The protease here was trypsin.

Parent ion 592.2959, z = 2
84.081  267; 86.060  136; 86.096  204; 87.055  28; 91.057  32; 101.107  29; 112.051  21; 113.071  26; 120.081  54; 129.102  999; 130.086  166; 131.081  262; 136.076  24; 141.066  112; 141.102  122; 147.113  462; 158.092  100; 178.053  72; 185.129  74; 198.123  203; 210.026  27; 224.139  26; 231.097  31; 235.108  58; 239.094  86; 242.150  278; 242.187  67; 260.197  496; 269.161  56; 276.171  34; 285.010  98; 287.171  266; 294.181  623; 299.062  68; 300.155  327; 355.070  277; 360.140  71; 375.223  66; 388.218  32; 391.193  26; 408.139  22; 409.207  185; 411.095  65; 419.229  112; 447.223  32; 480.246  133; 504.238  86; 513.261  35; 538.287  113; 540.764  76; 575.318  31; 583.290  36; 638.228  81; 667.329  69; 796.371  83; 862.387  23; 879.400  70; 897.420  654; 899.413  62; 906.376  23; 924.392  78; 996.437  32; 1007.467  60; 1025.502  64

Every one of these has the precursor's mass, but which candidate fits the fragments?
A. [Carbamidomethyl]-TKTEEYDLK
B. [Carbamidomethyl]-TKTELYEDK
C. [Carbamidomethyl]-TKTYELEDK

A

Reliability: fairly confident, 85%
Fragment ions: 129.102 y1-18 | 897.420 y7 | 260.197 y2 | 147.113 y1 | 84.081 immonium K-17 | 287.171 b2 | 131.081 a1 | 86.096 immonium L/I | 130.086 y1-17 | 538.287 y4 | 796.371 y6 | 924.392 b7 | 360.140 TEE internal | 879.400 y7-18 | 667.329 y5 | 242.187 y2-18 | 375.223 y3 | 269.161 b2-18 | 583.290 precursor-18^2+ | 513.261 y8^2+ | 388.218 b3 | 101.107 immonium K | 136.076 immonium Y | 906.376 b7-18 | 408.139 EYD internal